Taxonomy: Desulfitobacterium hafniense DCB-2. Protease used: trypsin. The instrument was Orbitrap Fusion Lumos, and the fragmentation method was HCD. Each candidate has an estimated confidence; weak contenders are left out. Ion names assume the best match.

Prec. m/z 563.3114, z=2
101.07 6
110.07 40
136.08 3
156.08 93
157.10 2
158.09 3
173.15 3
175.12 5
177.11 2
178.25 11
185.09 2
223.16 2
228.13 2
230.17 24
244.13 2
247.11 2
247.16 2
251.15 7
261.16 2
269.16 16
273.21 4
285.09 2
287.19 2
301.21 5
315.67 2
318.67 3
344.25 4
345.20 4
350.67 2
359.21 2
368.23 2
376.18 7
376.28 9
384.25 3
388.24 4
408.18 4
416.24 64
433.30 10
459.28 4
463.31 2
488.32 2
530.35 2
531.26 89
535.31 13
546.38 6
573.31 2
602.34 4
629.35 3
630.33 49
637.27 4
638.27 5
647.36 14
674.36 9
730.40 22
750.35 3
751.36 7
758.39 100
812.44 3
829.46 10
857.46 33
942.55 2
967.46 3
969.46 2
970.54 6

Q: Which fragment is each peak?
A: {"Imm-Q": 101.07, "Imm-H": 110.07, "y1": 156.08, "VQ internal": 228.13, "whole tag": 230.17, "y2-H2O": 251.15, "y2": 269.16, "b1": 287.19, "y3": 368.23, "a2": 388.24, "b2": 416.24, "b3": 531.26, "a4": 602.34, "b4": 630.33, "a5": 730.40, "b5": 758.39, "a6": 829.46, "b6": 857.46, "a7": 942.55, "b7": 970.54}

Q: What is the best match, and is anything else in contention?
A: [TMT6plex]-GEDVQVLH
Confidence: confident

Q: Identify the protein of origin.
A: DUF1330 domain-containing protein (Dhaf_0517, B8FUT8), residues 48 to 55.

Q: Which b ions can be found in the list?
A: b1, b2, b3, b4, b5, b6 and b7.

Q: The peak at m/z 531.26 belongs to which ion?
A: Peak at m/z 531.26, assigned b3: the first 3 residues (GED), charge 1+.